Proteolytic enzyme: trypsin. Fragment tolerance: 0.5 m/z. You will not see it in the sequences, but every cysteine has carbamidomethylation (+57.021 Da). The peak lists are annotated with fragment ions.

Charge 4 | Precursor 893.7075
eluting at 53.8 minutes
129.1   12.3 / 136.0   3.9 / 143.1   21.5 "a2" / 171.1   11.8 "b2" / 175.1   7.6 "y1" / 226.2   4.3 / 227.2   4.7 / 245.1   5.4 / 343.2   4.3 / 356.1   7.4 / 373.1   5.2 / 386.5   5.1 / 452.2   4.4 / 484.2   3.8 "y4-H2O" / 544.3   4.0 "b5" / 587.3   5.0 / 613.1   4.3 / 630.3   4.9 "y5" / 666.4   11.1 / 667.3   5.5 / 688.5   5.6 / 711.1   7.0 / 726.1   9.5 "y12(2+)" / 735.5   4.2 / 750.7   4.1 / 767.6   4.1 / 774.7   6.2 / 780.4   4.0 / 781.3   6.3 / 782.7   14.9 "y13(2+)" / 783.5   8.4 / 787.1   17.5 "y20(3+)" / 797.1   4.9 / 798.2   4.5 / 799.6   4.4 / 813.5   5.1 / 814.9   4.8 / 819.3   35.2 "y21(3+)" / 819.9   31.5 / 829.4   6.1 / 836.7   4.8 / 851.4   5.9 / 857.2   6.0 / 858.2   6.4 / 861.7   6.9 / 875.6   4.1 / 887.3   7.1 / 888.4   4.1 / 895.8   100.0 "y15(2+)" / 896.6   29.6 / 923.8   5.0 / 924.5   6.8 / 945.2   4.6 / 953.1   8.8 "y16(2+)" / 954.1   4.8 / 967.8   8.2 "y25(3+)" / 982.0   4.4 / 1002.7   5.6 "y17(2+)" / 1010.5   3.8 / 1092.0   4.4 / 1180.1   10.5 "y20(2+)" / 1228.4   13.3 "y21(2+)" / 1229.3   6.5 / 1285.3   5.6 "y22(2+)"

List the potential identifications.
AVEDEQMTVNPPEKVDPELPKPLRNDQEVVR (confidence 0.99)

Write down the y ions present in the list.
y1, y5, y12, y13, y15, y16, y17, y20, y21, y22 and y25.

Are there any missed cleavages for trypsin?
Missed after K14 and R24; count 2.

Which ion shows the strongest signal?
At m/z 895.8 the ion is y15(2+), which denotes the last 15 residues (PELPKPLRNDQEVVR), charge 2+.